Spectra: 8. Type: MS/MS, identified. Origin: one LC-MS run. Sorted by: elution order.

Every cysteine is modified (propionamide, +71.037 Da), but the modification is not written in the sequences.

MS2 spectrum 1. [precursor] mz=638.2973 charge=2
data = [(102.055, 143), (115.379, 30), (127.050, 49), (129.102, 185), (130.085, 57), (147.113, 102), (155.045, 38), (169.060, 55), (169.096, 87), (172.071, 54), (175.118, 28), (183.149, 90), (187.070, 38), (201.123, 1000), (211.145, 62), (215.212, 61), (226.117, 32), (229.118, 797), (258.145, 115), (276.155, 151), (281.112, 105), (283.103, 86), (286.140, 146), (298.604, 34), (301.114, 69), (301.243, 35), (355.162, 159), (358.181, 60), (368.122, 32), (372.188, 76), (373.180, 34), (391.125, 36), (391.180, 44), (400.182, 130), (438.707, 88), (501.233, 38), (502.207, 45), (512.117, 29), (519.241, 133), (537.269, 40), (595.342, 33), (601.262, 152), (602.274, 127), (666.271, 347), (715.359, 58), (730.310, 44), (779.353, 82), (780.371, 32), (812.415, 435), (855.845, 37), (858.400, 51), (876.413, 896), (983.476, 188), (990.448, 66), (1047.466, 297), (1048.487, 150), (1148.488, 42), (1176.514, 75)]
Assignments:
147.11 → y1
276.16 → y2
391.18 → y3
519.24 → y4
666.27 → y5
779.35 → y6
876.41 → y7
438.71 → y7²⁺
990.45 → y8
1047.47 → y9
1176.51 → y10
229.12 → b2
286.14 → b3
400.18 → b4
129.10 → y1-H2O
130.09 → y1-NH3
501.23 → y4-H2O
502.21 → y4-NH3
602.27 → y5-CH4SO
715.36 → y6-CH4SO
812.42 → y7-CH4SO
858.40 → y7-H2O
983.48 → y9-CH4SO
201.12 → a2
258.15 → a3
372.19 → a4
169.06 → internal EG-H2O
172.07 → internal GN
183.15 → internal PI-CO
187.07 → internal EG
211.15 → internal PI
283.10 → internal EGN-H2O
301.11 → internal EGN
358.18 → internal PIM(+15.99)
391.13 → internal M(+15.99)QD
601.26 → internal PIM(+15.99)QD
730.31 → internal PIM(+15.99)QDE
102.06 → imm(E)
Ranking:
- VEGNPIM(+15.99)QDEK (almost certain, 99%)
Precursor mass error: -1.0 ppm | Explained intensity: 86% | Neutral mass: 1274.580 Da | Order not shown by the fragments: none

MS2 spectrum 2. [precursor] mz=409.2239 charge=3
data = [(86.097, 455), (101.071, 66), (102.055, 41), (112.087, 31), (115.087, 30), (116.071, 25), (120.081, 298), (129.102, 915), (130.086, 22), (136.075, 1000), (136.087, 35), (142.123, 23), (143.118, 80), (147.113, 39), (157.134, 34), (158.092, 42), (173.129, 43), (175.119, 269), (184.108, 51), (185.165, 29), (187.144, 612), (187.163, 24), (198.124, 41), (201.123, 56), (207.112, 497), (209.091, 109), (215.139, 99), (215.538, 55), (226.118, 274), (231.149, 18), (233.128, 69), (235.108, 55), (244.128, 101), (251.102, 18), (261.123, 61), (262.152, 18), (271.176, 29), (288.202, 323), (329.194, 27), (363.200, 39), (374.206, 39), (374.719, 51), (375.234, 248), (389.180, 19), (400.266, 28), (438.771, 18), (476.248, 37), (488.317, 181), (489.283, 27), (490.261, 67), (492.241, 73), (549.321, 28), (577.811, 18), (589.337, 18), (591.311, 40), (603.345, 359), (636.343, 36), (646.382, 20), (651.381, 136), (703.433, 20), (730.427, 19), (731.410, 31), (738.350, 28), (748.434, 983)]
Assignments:
175.12 → y1
288.20 → y2
375.23 → y3
488.32 → y4
651.38 → y5
748.43 → y6
374.72 → y6²⁺
438.77 → y7²⁺
577.81 → y9²⁺
235.11 → b2
738.35 → b6
158.09 → y1-NH3
271.18 → y2-NH3
730.43 → y6-H2O
731.41 → y6-NH3
207.11 → a2
173.13 → internal LS-CO
201.12 → internal LS
233.13 → internal PY-CO
244.13 → internal DK
261.12 → internal PY
374.21 → internal PYL
86.10 → imm(L/I)
112.09 → imm(R-NH3)
136.08 → imm(Y)
Ranking:
- AYDKPYLSLR (almost certain, 99%)
Precursor mass error: -0.3 ppm | Explained intensity: 56% | Neutral mass: 1224.650 Da | Order not shown by the fragments: none

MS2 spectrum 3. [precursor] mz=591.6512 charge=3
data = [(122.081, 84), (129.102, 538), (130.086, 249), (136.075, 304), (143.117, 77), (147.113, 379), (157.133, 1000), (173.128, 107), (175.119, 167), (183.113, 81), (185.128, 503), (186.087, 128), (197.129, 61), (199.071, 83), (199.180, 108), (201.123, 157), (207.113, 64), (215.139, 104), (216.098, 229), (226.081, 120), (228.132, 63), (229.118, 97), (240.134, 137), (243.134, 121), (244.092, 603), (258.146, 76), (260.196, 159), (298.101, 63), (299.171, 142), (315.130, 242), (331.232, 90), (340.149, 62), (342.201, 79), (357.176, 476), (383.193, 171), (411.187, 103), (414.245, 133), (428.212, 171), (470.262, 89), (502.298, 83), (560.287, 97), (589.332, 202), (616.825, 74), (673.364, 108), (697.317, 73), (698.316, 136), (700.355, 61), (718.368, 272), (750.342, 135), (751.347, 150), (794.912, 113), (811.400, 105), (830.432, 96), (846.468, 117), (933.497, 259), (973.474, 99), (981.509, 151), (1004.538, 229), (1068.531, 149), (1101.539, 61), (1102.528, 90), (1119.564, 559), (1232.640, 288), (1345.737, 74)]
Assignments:
147.11 → y1
260.20 → y2
331.23 → y3
502.30 → y5
589.33 → y6
718.37 → y7
846.47 → y8
933.50 → y9
1004.54 → y10
1119.56 → y11
560.29 → y11²⁺
1232.64 → y12
616.83 → y12²⁺
1345.74 → y13
673.36 → y13²⁺
794.91 → y15²⁺
830.43 → y16²⁺
185.13 → b2
299.17 → b3
428.21 → b4
129.10 → y1-H2O
130.09 → y1-NH3
700.36 → y7-H2O
1101.54 → y11-H2O
1102.53 → y11-NH3
411.19 → b4-NH3
157.13 → a2
186.09 → internal AN
201.12 → internal ID-CO
215.14 → internal EL-CO
216.10 → internal NE-CO
226.08 → internal NE-H2O
229.12 → internal ID
240.13 → internal KE-H2O
243.13 → internal EL
244.09 → internal NE
258.15 → internal KE
315.13 → internal ANE
342.20 → internal LID
357.18 → internal NEL
470.26 → internal NELI
Ranking:
- LANELIDASKESGNAIK (almost certain, 99%)
Precursor mass error: +0.1 ppm | Explained intensity: 77% | Neutral mass: 1771.932 Da | Order not shown by the fragments: G13-N14

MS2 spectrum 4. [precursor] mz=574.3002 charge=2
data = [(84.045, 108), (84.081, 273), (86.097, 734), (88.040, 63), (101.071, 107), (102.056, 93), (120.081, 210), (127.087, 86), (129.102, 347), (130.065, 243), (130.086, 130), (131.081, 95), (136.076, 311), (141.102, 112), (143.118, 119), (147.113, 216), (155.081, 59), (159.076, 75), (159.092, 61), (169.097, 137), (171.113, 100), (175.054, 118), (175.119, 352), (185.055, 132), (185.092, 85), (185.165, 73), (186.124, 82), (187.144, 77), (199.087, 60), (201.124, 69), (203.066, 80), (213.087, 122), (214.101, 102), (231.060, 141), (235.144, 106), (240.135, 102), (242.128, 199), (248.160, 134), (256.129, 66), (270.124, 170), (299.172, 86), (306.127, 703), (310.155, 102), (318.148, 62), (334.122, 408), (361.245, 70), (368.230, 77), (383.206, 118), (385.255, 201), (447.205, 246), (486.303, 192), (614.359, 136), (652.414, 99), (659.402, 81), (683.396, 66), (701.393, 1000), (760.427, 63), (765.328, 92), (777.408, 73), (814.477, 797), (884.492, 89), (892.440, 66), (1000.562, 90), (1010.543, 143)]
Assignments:
175.12 → y1
385.26 → y3
486.30 → y4
614.36 → y5
701.39 → y6
814.48 → y7
1000.56 → y8
334.12 → b2
447.21 → b3
368.23 → y3-NH3
235.14 → y4-NH3²⁺
299.17 → y5-NH3²⁺
270.12 → b2-CH4SO
383.21 → b3-CH4SO
306.13 → a2
201.12 → internal LS
84.05 → imm(Q-NH3)
86.10 → imm(L/I)
101.07 → imm(Q)
159.09 → imm(W)
Ranking:
- M(+15.99)WLSQTPLR (almost certain, 99%)
Precursor mass error: +0.2 ppm | Explained intensity: 52% | Neutral mass: 1146.586 Da | Order not shown by the fragments: P7-L8

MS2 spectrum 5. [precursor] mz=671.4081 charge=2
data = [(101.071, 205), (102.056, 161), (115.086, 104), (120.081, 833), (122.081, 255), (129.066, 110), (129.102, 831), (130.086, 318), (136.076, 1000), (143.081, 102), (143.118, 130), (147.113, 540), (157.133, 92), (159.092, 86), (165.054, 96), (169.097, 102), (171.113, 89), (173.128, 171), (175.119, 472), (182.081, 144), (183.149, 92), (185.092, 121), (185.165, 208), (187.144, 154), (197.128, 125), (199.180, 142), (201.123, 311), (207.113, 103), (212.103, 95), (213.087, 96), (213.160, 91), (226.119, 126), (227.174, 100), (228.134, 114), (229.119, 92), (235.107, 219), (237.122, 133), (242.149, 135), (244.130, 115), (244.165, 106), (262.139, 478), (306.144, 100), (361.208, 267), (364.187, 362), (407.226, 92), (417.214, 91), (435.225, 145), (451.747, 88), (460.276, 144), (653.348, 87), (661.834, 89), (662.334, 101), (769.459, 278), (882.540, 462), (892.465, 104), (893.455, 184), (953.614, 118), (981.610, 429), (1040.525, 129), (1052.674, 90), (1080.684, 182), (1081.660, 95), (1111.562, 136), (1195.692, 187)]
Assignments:
147.11 → y1
262.14 → y2
361.21 → y3
460.28 → y4
769.46 → b7
882.54 → b8
981.61 → b9
1080.68 → b10
129.10 → y1-H2O
130.09 → y1-NH3
244.13 → y2-H2O
953.61 → a9
1052.67 → a10
102.06 → imm(E)
Ranking:
- VREIASLLVVDK (highly likely, 90%)
Precursor mass error: -0.8 ppm | Explained intensity: 34% | Neutral mass: 1340.802 Da | Order not shown by the fragments: V1-L7

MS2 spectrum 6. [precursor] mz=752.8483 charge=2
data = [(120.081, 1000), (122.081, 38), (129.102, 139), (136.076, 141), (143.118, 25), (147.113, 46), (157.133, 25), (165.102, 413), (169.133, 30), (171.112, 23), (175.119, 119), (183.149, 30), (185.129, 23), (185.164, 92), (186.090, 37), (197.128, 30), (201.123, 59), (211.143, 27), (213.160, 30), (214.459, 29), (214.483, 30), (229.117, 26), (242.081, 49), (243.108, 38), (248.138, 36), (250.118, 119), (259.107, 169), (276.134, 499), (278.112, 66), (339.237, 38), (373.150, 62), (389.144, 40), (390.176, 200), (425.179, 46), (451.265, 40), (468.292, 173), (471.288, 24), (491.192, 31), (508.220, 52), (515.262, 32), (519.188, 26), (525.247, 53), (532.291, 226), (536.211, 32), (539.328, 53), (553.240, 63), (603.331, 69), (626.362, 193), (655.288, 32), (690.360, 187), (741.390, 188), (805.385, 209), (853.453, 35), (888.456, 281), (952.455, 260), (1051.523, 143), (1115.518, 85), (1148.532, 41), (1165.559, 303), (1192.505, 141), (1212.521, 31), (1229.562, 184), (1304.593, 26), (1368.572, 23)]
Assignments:
175.12 → y1
532.29 → y4
603.33 → y5
690.36 → y6
805.39 → y7
952.46 → y8
1115.52 → y9
1229.56 → y10
276.13 → b2
390.18 → b3
553.24 → b4
468.29 → y4-CH4SO
515.26 → y4-NH3
539.33 → y5-CH4SO
626.36 → y6-CH4SO
741.39 → y7-CH4SO
888.46 → y8-CH4SO
1051.52 → y9-CH4SO
1165.56 → y10-CH4SO
259.11 → b2-NH3
373.15 → b3-NH3
536.21 → b4-NH3
248.14 → a2
525.25 → a4
183.15 → internal PL-CO
211.14 → internal PL
243.11 → internal QN
250.12 → internal NY-CO
278.11 → internal NY
425.18 → internal NYF
120.08 → imm(F)
136.08 → imm(Y)
Ranking:
- FQNYFDSAPLM(+15.99)R (almost certain, 99%)
Precursor mass error: +0.3 ppm | Explained intensity: 75% | Neutral mass: 1503.682 Da | Order not shown by the fragments: F1-Q2, P9-M11

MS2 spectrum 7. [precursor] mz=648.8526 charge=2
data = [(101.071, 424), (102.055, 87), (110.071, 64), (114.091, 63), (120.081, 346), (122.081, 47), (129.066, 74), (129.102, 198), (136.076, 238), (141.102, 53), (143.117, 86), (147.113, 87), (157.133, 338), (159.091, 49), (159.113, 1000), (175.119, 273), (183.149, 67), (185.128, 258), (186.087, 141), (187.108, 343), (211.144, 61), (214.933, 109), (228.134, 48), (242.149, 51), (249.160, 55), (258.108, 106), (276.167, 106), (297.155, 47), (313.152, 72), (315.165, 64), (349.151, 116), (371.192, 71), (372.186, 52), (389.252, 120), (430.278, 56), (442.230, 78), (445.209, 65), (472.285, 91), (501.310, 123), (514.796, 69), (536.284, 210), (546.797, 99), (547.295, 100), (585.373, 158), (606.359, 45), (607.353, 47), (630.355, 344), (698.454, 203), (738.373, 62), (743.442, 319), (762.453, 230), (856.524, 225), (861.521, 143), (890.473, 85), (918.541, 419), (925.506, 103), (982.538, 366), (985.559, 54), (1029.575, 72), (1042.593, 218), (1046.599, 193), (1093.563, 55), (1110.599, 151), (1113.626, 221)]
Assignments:
175.12 → y1
276.17 → y2
389.25 → y3
536.28 → y4
762.45 → y6
925.51 → y7
982.54 → y8
1110.60 → y9
187.11 → b2
315.17 → b3
372.19 → b4
472.29 → y4-CH4SO
585.37 → y5-CH4SO
698.45 → y6-CH4SO
861.52 → y7-CH4SO
918.54 → y8-CH4SO
1046.60 → y9-CH4SO
1093.56 → y9-NH3
546.80 → y9-H2O²⁺
547.30 → y9-NH3²⁺
297.16 → b3-H2O
159.11 → a2
349.15 → internal QGY
101.07 → imm(Q)
136.08 → imm(Y)
Ranking:
- SVQGYLLM(+15.99)LTR (almost certain, 99%)
Precursor mass error: -0.1 ppm | Explained intensity: 53% | Neutral mass: 1295.691 Da | Order not shown by the fragments: S1-V2

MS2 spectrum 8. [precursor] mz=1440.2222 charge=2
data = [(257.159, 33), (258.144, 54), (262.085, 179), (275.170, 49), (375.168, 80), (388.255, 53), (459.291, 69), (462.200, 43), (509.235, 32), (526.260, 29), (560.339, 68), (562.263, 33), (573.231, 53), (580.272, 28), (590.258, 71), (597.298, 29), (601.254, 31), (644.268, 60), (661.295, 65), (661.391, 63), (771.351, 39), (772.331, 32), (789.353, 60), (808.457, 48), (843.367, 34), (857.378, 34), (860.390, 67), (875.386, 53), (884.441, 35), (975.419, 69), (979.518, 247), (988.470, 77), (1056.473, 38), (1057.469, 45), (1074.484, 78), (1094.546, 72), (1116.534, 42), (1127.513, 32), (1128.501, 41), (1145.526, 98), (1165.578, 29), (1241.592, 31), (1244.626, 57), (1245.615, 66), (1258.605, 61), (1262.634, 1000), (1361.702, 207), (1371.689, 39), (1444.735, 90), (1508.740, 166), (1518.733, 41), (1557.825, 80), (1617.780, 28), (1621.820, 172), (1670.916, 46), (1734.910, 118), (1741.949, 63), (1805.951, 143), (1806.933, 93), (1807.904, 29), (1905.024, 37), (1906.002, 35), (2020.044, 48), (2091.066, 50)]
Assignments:
275.17 → y2
388.26 → y3
459.29 → y4
560.34 → y5
661.39 → y6
808.46 → y7
979.52 → y9
1094.55 → y10
1165.58 → y11
1262.63 → y12
1361.70 → y13
1508.74 → y14
1621.82 → y15
1734.91 → y16
1805.95 → y17
1905.02 → y18
2020.04 → y19
2091.07 → y20
262.09 → b2
375.17 → b3
462.20 → b4
590.26 → b6
661.30 → b7
789.35 → b8
860.39 → b9
975.42 → b10
1074.48 → b11
1145.53 → b12
1258.61 → b13
1371.69 → b14
1518.73 → b15
1617.78 → b16
257.16 → y2-H2O
258.14 → y2-NH3
1244.63 → y12-H2O
1245.62 → y12-NH3
1444.74 → y14-CH4SO
1557.83 → y15-CH4SO
1670.92 → y16-CH4SO
1741.95 → y17-CH4SO
526.26 → b6-CH4SO
573.23 → b6-NH3
597.30 → b7-CH4SO
644.27 → b7-NH3
772.33 → b8-NH3
843.37 → b9-NH3
1056.47 → b11-H2O
1127.51 → b12-H2O
1128.50 → b12-NH3
562.26 → a6
1057.47 → b11-H2O 13C
Ranking:
- NM(+15.99)ISGAAQADVALLM(+15.99)VPADGNFTTAIQK (almost certain, 99%)
Precursor mass error: +3.3 ppm | Explained intensity: 89% | Neutral mass: 2878.430 Da | Order not shown by the fragments: N1-M2, G5-A6, G20-N21, Q27-K28

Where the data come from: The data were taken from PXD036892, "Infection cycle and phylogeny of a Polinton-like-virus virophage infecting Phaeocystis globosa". The study isolates and characterises a virophage (PgVV-14T) that co-infects the alga Phaeocystis globosa together with the giant virus PgV-14T. Proteomics was done on purified viral particles, a virophage-only lysate, and infected versus control cells at early, middle and late infection (4, 6 and 8 h). Sample conditions: method: Q Exactive HF. enzyme=trypsin. Fragmentation technique: HCD.